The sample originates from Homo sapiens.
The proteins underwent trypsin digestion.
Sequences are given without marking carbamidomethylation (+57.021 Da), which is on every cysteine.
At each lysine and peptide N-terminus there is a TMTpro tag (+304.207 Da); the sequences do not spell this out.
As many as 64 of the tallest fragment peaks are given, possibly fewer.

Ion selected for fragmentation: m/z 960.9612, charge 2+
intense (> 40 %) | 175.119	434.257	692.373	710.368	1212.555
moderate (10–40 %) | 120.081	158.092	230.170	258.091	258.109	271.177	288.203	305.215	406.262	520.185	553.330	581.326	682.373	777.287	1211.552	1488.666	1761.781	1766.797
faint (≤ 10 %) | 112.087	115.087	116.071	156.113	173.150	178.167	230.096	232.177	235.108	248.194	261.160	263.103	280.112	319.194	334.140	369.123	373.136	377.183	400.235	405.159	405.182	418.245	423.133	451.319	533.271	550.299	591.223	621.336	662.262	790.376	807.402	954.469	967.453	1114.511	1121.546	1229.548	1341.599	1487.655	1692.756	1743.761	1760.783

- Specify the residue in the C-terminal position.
  R = arginine.

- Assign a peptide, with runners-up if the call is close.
  EFEPCFDAADFIR (almost certain, 99%)

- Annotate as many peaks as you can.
  112.09 R-NH3 immonium, 120.08 F immonium, 158.09 y1-NH3, 175.12 y1, 230.10 internal-PC-CO, 235.11 internal-FD-CO, 258.09 internal-PC, 258.11 internal-DAA, 261.16 internal-FI, 263.10 internal-FD, 271.18 y2-NH3, 288.20 y2, 305.22 intact tag, 334.14 internal-FDA, 373.14 internal-DAAD, 405.16 internal-PCF, 406.26 a1, 418.25 y3-NH3, 423.13 internal-CFD, 434.26 b1, 520.19 internal-PCFD, 533.27 y4-NH3, 550.30 y4, 553.33 a2, 581.33 b2, 591.22 internal-PCFDA, 621.34 y5, 662.26 internal-PCFDAA, 682.37 a3, 692.37 y6, 710.37 b3, 790.38 y7-NH3, 807.40 y7, 954.47 y8, 967.45 b5, 1114.51 b6, 1211.55 y10, 1229.55 b7, 1487.66 y12

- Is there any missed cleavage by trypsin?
  No, none.